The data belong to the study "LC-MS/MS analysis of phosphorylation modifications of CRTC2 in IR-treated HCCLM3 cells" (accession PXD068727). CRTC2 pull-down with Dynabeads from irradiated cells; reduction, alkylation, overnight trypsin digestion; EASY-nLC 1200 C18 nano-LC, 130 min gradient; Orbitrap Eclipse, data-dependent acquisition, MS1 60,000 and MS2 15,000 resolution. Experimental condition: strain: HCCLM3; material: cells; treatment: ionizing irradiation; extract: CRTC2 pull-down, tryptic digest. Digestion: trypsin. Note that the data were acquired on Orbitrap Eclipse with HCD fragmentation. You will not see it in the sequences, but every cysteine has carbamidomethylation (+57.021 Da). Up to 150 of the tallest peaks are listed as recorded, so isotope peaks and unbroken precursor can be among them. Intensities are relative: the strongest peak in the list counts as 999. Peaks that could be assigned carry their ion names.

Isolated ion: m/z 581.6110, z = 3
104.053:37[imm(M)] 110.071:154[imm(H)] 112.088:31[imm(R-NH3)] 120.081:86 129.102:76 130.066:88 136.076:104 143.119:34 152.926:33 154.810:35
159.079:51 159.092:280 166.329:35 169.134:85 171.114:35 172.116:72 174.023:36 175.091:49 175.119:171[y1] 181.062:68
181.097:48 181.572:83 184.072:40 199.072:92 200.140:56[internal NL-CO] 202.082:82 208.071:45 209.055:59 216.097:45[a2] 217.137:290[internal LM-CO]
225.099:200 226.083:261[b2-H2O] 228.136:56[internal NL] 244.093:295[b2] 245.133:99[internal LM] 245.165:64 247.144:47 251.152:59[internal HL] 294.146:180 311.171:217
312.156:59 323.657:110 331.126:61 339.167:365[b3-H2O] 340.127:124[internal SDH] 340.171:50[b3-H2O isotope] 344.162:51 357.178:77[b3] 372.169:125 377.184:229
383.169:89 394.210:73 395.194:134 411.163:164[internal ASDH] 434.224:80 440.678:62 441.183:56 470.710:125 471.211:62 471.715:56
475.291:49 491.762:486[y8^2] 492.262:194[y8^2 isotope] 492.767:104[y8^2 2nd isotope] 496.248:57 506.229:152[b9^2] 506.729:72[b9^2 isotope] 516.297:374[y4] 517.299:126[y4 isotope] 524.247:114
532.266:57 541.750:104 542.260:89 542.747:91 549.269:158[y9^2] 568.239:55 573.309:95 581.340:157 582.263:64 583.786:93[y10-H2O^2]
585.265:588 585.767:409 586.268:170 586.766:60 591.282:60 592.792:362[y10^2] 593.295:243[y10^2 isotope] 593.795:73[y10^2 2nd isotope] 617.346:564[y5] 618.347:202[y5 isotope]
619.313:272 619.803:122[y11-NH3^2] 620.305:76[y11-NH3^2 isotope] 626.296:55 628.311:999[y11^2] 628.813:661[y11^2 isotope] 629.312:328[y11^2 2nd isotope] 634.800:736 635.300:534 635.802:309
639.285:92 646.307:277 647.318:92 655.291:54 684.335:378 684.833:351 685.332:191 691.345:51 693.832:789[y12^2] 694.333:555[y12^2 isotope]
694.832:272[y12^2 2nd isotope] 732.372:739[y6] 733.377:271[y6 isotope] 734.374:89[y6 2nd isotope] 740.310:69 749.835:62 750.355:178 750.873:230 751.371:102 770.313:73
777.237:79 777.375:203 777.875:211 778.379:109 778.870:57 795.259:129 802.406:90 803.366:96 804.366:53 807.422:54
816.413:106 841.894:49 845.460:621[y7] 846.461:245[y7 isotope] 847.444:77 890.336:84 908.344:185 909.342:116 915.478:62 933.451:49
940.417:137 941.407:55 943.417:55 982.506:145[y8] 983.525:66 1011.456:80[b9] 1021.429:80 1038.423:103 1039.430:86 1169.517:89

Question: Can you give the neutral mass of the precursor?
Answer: From (m/z − 1.00728) × 3 we get 1741.811 Da.

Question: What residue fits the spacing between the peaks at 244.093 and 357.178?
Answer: The match is leucine or isoleucine (L/I): gap 113.085, residue mass 113.084.

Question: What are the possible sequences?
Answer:
1) ENLMASDHLDTPMLR, probability 0.99

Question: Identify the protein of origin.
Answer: Integrin beta-4 (ITGB4, P16144), residues 766 to 780.

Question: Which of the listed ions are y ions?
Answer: y1, y4, y5, y6, y7, y8, y9, y10, y11 and y12.

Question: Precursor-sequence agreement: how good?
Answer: The theoretical value, m/z 581.6115, yields a relative error of -0.9 ppm.

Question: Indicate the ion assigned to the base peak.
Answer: m/z 628.311 is identified as y11^2, representing the last 11 residues (ASDHLDTPMLR), charge 2+.